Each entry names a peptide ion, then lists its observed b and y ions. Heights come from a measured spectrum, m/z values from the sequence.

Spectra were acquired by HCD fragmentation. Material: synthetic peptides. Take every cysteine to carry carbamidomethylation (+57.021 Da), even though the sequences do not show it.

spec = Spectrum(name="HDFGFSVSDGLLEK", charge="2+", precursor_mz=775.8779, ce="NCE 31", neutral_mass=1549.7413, peak_mz=np.array([147.113, 253.093, 276.155, 389.239, 400.162, 457.183, 525.220, 559.345, 604.251, 674.372, 691.283, 761.404, 790.352, 860.472, 947.504, 992.411, 1049.432, 1094.573, 1151.594, 1162.516, 1275.600, 1298.663, 1413.690]), height=np.array([28, 100, 19, 23, 14, 11, 5, 31, 12, 7, 9, 30, 13, 7, 19, 9, 23, 11, 25, 31, 11, 44, 27]), annotation=["y1", "b2", "y2", "y3", "b3", "b4", "b10^2", "y5", "b5", "y6", "b6", "y7", "b7", "y8", "y9", "b9", "b10", "y10", "y11", "b11", "b12", "y12", "y13"])

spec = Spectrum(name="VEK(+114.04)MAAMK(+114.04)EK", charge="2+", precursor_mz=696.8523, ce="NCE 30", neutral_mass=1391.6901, peak_mz=np.array([147.113, 229.118, 276.155, 471.256, 518.293, 582.797, 602.297, 647.318, 649.334, 673.334, 720.371, 791.408, 922.448, 1164.586]), height=np.array([8, 18, 10, 42, 22, 78, 11, 18, 30, 12, 49, 100, 93, 32]), annotation=["y1", "b2", "y2", "b3", "y3", "y8^2", "b4", "y9^2", "y4", "b5", "y5", "y6", "y7", "y8"])

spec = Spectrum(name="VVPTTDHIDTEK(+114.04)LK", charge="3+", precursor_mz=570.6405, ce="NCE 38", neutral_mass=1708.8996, peak_mz=np.array([147.113, 199.144, 260.197, 502.335, 540.272, 549.301, 606.815, 631.377, 657.338, 707.862, 732.425, 756.389, 847.452, 960.536, 1097.595, 1212.622, 1313.670]), height=np.array([35, 39, 29, 27, 3, 39, 14, 14, 17, 45, 44, 28, 100, 48, 22, 11, 8]), annotation=["y1", "b2", "y2", "y3", "b10^2", "y8^2", "y9^2", "y4", "y10^2", "y11^2", "y5", "y12^2", "y6", "y7", "y8", "y9", "y10"])

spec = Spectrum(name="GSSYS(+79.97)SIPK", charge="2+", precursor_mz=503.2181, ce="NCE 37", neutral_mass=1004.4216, peak_mz=np.array([145.061, 147.113, 232.093, 244.166, 357.250, 387.675, 611.280, 774.343, 861.375]), height=np.array([14, 20, 1, 100, 8, 2, 3, 2, 2]), annotation=["b2", "y1", "b3", "y2", "y3", "y6^2", "y5", "y6", "y7"])

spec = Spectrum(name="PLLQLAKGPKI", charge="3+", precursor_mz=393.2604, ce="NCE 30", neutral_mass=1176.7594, peak_mz=np.array([132.102, 211.144, 260.197, 271.687, 307.205, 324.228, 357.250, 363.747, 411.266, 414.271, 427.777, 452.287, 484.319, 523.840, 540.861, 542.366, 565.371, 613.403, 636.408, 726.487, 821.524, 854.546, 967.630]), height=np.array([55, 100, 29, 9, 4, 45, 19, 3, 38, 64, 24, 88, 33, 11, 23, 60, 25, 73, 5, 70, 3, 53, 9]), annotation=["y1", "b2", "y2", "y5^2", "y6^2", "b3", "y3", "y7^2", "b8^2", "y4", "y8^2", "b4", "y9^2", "b10^2", "y10^2", "y5", "b5", "y6", "b6", "y7", "b8", "y8", "y9"])

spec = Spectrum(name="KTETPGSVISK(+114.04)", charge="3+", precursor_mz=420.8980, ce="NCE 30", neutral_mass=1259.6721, peak_mz=np.array([174.598, 230.150, 231.140, 261.156, 279.150, 307.661, 348.188, 351.177, 359.193, 460.240, 461.272, 557.293, 560.340, 614.314, 701.346, 800.415, 913.499]), height=np.array([1, 3, 6, 51, 1, 1, 100, 3, 4, 18, 19, 4, 2, 14, 40, 42, 1]), annotation=["y2^2", "b2", "y3^2", "y1", "b5^2", "b6^2", "y2", "b7^2", "b3", "b4", "y3", "b5", "y4", "b6", "b7", "b8", "b9"])

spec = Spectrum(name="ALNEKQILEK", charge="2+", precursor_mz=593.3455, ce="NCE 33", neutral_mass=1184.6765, peak_mz=np.array([147.113, 185.128, 276.155, 299.171, 342.687, 379.742, 389.239, 399.229, 428.214, 444.263, 501.285, 502.324, 556.309, 557.827, 630.382, 684.367, 758.477, 797.452, 887.520, 910.536, 1001.563, 1039.578, 1114.647]), height=np.array([64, 49, 55, 25, 2, 8, 39, 4, 16, 8, 81, 26, 10, 48, 37, 45, 60, 48, 50, 19, 100, 9, 2]), annotation=["y1", "b2", "y2", "b3", "b6^2", "y6^2", "y3", "b7^2", "b4", "y7^2", "y8^2", "y4", "b5", "y9^2", "y5", "b6", "y6", "b7", "y7", "b8", "y8", "b9", "y9"])

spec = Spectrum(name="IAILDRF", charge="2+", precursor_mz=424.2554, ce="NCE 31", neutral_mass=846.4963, peak_mz=np.array([166.086, 185.128, 322.187, 437.214, 550.298, 663.382, 734.420]), height=np.array([5, 46, 32, 16, 79, 100, 97]), annotation=["y1", "b2", "y2", "y3", "y4", "y5", "y6"])

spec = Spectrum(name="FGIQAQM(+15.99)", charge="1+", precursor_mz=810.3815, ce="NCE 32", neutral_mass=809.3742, peak_mz=np.array([166.053, 205.097, 294.112, 318.181, 365.149, 446.240, 493.208, 517.277, 606.292, 645.336]), height=np.array([100, 24, 69, 41, 41, 33, 16, 38, 5, 11]), annotation=["y1", "b2", "y2", "b3", "y3", "b4", "y4", "b5", "y5", "b6"])

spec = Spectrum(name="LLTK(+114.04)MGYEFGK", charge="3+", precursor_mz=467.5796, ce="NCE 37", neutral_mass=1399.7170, peak_mz=np.array([147.113, 204.134, 227.175, 351.203, 480.245, 537.258, 587.782, 643.309, 700.330, 831.371, 1073.508]), height=np.array([33, 81, 31, 100, 42, 8, 5, 18, 93, 100, 7]), annotation=["y1", "y2", "b2", "y3", "y4", "y8^2", "y9^2", "y5", "y6", "y7", "y8"])